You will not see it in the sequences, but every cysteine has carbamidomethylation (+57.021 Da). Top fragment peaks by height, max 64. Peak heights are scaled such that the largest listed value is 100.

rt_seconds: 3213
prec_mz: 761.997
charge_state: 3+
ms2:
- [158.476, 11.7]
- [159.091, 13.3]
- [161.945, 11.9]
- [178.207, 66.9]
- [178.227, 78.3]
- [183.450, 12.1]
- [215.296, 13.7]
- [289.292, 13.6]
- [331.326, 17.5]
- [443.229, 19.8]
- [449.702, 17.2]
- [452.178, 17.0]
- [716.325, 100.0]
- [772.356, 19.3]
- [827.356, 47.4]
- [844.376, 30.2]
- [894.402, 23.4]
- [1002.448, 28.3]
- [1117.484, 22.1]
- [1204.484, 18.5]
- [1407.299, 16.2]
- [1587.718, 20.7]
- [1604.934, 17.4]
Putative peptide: GGSYSK(gg)AEWSDSAQGSESHSL
Posterior probability: 0.90
Mods: a diglycine remnant of ubiquitin on K6
Chemical formula: C94H138N28O39
Monoisotopic mass: 2282.9676 Da
Matched intensity: 53%
Taxon: Homo sapiens
Observed mass: 2282.969 Da
Annotated peaks: {"y4": 443.229, "y7": 716.325, "y8": 844.376, "y10": 1002.448, "y11": 1117.484, "y12": 1204.484, "b5": 452.178, "b8": 894.402, "y8-NH3": 827.356, "y9-NH3++": 449.702, "imm. W": 159.091}

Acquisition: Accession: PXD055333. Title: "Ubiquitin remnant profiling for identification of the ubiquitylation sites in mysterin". Organism of origin: Homo sapiens. Sample conditions: strain: HEK293T; material: cells; extract: K-ε-GG ubiquitin remnant peptide enrichment. Protein digestion was performed with trypsin. Acquisition: HCD on Orbitrap Fusion Lumos.